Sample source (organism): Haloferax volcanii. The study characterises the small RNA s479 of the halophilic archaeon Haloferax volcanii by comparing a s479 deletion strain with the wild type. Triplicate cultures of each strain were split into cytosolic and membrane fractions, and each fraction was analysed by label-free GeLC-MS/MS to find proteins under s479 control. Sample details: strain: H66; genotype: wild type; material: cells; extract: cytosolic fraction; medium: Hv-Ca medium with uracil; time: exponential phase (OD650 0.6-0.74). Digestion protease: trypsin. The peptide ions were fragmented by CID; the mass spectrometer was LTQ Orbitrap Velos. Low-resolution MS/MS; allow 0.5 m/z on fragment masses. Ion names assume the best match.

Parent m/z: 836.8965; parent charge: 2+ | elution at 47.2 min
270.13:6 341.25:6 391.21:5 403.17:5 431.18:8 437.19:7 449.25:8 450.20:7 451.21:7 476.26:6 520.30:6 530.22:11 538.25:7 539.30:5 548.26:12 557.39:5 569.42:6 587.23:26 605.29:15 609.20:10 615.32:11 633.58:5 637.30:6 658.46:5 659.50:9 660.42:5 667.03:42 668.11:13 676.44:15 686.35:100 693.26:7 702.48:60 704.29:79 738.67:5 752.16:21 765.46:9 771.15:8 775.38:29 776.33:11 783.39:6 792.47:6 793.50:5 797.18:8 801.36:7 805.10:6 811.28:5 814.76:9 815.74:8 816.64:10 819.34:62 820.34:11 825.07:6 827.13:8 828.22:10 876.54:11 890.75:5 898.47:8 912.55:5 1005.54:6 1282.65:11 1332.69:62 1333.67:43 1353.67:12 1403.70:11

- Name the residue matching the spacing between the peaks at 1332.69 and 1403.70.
  Taking the difference yields 71.01, in agreement with alanine (A), residue mass 71.04.

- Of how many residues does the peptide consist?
  Peptide length = 15 residues.

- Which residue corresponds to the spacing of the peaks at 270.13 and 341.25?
  That is a gap of 71.12, so it matches alanine (A) (residue mass 71.04).

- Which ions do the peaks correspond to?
  391.21 y3; 775.38 y6; 876.54 y7; 1005.54 y8; 1332.69 y11; 667.03 y11²⁺; 1403.70 y12; 702.48 y12²⁺; 752.16 y13²⁺; 270.13 b3; 341.25 b4; 898.47 b9; 1282.65 b12; 828.22 precursor-H2O²⁺; 776.33 y6 M+1; 1333.67 y11 M+1

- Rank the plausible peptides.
  GIVAPDDETPTWSER (0.99)

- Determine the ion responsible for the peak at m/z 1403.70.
  Peak m/z 1403.70 -> y12: the last 12 residues (APDDETPTWSER), charge 1+.

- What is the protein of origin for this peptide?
  Cytochrome bc complex cytochrome b subunit (FQA18_17560, A0A558G192), residues 17 to 31.